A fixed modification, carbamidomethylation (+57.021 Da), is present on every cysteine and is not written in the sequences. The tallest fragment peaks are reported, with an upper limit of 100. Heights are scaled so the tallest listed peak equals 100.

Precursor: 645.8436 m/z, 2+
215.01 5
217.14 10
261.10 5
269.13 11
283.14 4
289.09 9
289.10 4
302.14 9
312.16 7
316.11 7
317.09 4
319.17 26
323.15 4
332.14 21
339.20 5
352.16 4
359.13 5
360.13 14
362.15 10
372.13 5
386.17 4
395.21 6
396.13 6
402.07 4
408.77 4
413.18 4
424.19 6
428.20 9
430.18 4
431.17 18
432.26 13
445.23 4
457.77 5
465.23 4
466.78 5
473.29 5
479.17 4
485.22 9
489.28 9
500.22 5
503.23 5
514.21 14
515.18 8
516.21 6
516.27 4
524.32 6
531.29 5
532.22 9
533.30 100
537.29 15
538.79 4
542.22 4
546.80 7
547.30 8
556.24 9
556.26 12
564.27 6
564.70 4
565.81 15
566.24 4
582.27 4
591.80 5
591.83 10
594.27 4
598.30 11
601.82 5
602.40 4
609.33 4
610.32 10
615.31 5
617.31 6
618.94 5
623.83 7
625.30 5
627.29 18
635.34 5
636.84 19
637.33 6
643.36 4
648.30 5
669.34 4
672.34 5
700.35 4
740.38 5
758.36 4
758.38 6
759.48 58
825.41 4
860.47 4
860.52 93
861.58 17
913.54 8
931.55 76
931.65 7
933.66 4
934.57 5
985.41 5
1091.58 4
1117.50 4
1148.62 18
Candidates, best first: {"AAGCATLITLGSR": "near certain, 99%"}
Chemical formula: C53H95N17O18S; Matched intensity: 57%; Bond coverage: 9 of 12; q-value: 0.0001; Protein's organism: Caulobacter vibrioides; Neutral mass: 1289.673 Da; Order taken from the database: G11-R13
Interpreted peaks: y3-NH3 (302.14); y3 (319.17); a4 (332.14); b4 (360.13); b5 (431.17); y4 (432.26); y9-NH3^2 (457.77); b6-H2O (514.21); y5-NH3 (516.27); b6 (532.22); y5 (533.30); y10-H2O^2 (537.29); y11-H2O^2 (565.81); y12^2 (610.32); b7-H2O (627.29); parent-H2O^2 (636.84); parent-NH3^2 (637.33); b8-H2O (740.38); b8 (758.38); y7 (759.48); y8 (860.52); y9-H2O (913.54); y9 (931.55); y10 (1091.58); y11 (1148.62)

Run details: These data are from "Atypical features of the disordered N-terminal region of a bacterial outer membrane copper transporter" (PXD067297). organism=Caulobacter vibrioides NA1000. Sample conditions: strain: NA1000; medium: PYE. Digested with trypsin. Run on timsTOF Pro.